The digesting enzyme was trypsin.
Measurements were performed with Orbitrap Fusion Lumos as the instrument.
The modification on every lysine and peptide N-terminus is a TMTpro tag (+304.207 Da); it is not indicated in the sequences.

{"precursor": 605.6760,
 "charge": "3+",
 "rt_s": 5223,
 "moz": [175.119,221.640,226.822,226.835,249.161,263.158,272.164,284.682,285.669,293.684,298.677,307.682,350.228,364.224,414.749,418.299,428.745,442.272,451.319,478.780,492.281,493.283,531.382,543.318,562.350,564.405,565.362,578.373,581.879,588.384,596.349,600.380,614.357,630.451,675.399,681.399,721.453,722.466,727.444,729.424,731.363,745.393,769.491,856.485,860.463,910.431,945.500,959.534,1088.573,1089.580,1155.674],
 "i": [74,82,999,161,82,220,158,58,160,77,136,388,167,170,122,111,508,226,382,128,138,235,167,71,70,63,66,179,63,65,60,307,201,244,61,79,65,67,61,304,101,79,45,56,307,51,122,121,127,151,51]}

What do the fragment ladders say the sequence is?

Converting the precursor at m/z 605.6760 (3+) to neutral mass gives 1814.006 Da.

y-ion ladder, read starting at the C-terminus, from H2O plus a proton (19.018):
y1 175.119: +156.101 = R
y 600.380: +425.261 = an unread stretch
y 729.424: +129.044 = E
y 860.463: +131.039 = M
y 959.534: +99.071 = V
y 1088.573: +129.039 = E
Beyond the last y ion, up to the whole peptide (MH+): 726.44 = an unread stretch

b ladder as read from the N-terminus, with a proton (1.007) as the base:
b1 442.272: +441.265 = H with the terminal +304.21
b2 543.318: +101.046 = T
b3 614.357: +71.039 = A
b4 727.444: +113.087 = L/I
b5 856.485: +129.041 = E

So far the sequence reads HTALEVME[gap 425.261]R, with masses in place of the unread parts. Mass does not tell L from I, so L stands for either.

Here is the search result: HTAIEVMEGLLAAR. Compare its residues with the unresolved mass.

GLLAA accounts for the 425.261 gap (calc. 425.264).
Peptide mass: 1814.004 Da (calculated).

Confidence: near certain
Interpreted peaks:
175.119 y1+
600.380 y6+
729.424 y7+
860.463 y8+
959.534 y9+
1088.573 y10+
442.272 b1+
221.640 b1++
543.318 b2+
272.164 b2++
614.357 b3+
307.682 b3++
727.444 b4+
364.224 b4++
856.485 b5+
428.745 b5++
263.158 b2-H2O++
596.349 b3-H2O+
298.677 b3-H2O++
1089.580 y10+ isotope